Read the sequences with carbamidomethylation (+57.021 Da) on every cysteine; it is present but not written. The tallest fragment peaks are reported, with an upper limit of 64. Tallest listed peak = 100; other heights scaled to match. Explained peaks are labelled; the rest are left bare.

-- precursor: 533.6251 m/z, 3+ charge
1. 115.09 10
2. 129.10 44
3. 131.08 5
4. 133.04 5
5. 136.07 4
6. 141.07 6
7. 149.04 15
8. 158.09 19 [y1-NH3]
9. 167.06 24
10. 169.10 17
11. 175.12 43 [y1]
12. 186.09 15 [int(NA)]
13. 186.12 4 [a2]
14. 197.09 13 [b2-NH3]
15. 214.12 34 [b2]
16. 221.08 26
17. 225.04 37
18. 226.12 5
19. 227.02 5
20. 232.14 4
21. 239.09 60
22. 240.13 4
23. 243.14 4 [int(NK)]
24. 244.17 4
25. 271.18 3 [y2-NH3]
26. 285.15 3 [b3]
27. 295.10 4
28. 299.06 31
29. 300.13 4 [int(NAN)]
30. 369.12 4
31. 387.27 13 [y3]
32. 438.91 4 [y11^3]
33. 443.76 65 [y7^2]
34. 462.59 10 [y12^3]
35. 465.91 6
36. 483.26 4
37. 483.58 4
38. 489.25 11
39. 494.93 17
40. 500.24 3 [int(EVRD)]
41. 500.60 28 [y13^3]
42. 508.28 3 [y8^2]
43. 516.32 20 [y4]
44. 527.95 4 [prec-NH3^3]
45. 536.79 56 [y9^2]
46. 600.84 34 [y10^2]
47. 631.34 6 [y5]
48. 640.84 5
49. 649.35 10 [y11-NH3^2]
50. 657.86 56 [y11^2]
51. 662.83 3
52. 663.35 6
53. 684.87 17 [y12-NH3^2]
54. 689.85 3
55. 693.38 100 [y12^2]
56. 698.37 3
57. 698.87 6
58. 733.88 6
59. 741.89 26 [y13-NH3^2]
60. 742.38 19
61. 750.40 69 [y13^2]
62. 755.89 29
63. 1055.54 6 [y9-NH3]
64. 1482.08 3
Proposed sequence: VNANKGEVRDEVLR
Conf.: 99%
Mods: none
Precursor mass error: -0.1 ppm
Explained intensity: 60%
Cleavages seen: 11 of 13
Taxon: Phaeodactylum tricornutum

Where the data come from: Taxon: Phaeodactylum tricornutum. Sample conditions: material: cells. Protease used: trypsin. The spectra were recorded on Q Exactive Plus.